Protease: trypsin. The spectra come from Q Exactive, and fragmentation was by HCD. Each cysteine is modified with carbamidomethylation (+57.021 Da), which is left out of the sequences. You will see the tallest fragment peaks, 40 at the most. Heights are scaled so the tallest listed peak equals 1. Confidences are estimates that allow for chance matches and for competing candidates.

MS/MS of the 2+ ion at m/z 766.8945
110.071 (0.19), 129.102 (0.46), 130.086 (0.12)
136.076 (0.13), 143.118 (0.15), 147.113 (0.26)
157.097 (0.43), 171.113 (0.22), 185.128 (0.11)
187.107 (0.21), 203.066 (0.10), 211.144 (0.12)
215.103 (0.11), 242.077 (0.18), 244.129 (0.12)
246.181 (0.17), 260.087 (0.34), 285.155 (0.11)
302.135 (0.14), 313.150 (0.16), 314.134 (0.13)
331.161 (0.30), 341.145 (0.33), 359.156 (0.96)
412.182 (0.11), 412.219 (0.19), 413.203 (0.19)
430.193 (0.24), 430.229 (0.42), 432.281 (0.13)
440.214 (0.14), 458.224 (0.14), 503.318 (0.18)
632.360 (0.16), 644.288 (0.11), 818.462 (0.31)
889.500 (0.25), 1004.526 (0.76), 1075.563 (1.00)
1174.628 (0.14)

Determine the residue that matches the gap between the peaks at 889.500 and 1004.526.
A gap of 115.026 fits asparagine (N) with deamidation, residue mass 115.027.

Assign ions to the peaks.
y11 1075.563 | b4 359.156 | y10 1004.526 | a2 129.102 | b2 157.097 | a5 430.229 | internal GSD 260.087 | b4-H2O 341.145 | y8 818.462 | a4 331.161 | y1 147.113 | y9 889.500 | internal VA 171.113 | internal SV 187.107 | y5 503.318 | internal GSD-H2O 242.077 | y2 246.181 | y6 632.360 | internal VA-CO 143.118 | internal SDV 302.135 | b5 458.224 | y12 1174.628 | b5-H2O 440.214 | y4 432.281 | b3 244.129 | y1-NH3 130.086 | internal DV 215.103 | b7 644.288 | internal SD 203.066

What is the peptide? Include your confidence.
VGSDVAN(+0.98)ASVEASVVK, 0.99